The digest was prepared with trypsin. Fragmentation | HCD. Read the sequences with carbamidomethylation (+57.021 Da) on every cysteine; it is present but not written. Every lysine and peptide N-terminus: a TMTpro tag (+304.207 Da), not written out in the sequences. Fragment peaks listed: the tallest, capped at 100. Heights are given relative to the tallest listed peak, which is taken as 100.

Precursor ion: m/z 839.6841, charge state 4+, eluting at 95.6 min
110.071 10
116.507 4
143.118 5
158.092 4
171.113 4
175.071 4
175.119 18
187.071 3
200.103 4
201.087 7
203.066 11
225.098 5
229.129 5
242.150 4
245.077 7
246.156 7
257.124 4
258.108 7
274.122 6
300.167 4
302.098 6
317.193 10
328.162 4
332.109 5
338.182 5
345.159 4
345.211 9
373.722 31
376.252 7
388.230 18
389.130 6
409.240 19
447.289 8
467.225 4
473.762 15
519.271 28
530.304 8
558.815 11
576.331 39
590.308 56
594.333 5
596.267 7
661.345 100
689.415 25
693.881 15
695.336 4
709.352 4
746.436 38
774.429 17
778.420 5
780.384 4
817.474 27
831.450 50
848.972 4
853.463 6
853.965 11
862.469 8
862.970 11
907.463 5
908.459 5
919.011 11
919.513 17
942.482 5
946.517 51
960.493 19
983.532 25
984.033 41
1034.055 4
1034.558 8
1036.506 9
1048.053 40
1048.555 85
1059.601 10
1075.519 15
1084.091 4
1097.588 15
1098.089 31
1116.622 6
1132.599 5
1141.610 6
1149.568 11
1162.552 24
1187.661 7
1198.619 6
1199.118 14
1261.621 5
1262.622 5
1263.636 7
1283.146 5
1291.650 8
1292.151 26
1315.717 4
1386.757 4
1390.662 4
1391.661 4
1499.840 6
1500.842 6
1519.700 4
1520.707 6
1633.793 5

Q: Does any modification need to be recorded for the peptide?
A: Modifications to report: none.

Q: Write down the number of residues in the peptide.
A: The peptide has 31 residues.

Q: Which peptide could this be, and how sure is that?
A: AAELGAELGAQAISHLEEVSDEGIAAMAAAR (confident)

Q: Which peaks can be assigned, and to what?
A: 175.119 [y1]; 246.156 [y2]; 317.193 [y3]; 388.230 [y4]; 519.271 [y5]; 590.308 [y6]; 661.345 [y7]; 774.429 [y8]; 831.450 [y9]; 960.493 [y10]; 1075.519 [y11]; 1162.552 [y12]; 1261.621 [y13]; 1390.662 [y14]; 1519.700 [y15]; 376.252 [b1]; 447.289 [b2]; 576.331 [b3]; 689.415 [b4]; 746.436 [b5]; 817.474 [b6]; 946.517 [b7]; 1059.601 [b8]; 1116.622 [b9]; 1187.661 [b10]; 1315.717 [b11]; 1386.757 [b12]; 1499.840 [b13]; 862.469 [b15^2]; 919.011 [b16^2]; 983.532 [b17^2]; 1048.053 [b18^2]; 1097.588 [b19^2]; 1198.619 [b21^2]; 1291.650 [b23^2]; 158.092 [y1-NH3]; 229.129 [y2-NH3]; 300.167 [y3-NH3]; 942.482 [y10-H2O]; 853.463 [b15-H2O^2]; 1132.599 [b20-NH3^2]; 1283.146 [b23-NH3^2]; 143.118 [int(LG-CO)]; 171.113 [int(LG)]; 175.071 [int(SD-CO)]; 187.071 [int(EG)]; 200.103 [int(AQ)]; 201.087 [int(AE)]; 203.066 [int(SD)]; 225.098 [int(SH)]; 242.150 [int(LGA)]; 245.077 [int(DE)]; 257.124 [int(GAQ)]; 258.108 [int(GAE)]; 274.122 [int(AAM)]; 302.098 [int(DEG)]; 328.162 [int(GAQA)]; 332.109 [int(SDE)]; 338.182 [int(ISH)]; 345.159 [int(AAMA)]; 389.130 [int(SDEG)]; 467.225 [int(SHLE)]; 110.071 [H immonium]; 853.965 [b15-H2O^2 13C]; 862.970 [b15^2 13C]; 919.513 [b16^2 13C]; 984.033 [b17^2 13C]; 1048.555 [b18^2 13C]; 1098.089 [b19^2 13C]; 1199.118 [b21^2 13C]; 1262.622 [y13 13C]; 1263.636 [y13 13C2]; 1391.661 [y14 13C]; 1500.842 [b13 13C]; 1520.707 [y15 13C]

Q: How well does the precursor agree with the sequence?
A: The calculated m/z is 839.6835, so the error is +0.7 ppm.

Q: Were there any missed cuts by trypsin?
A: Count: 0.

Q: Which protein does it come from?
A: Probable imidazolonepropionase (Amdhd1, Q9DBA8, Mus musculus), residues 269 to 299.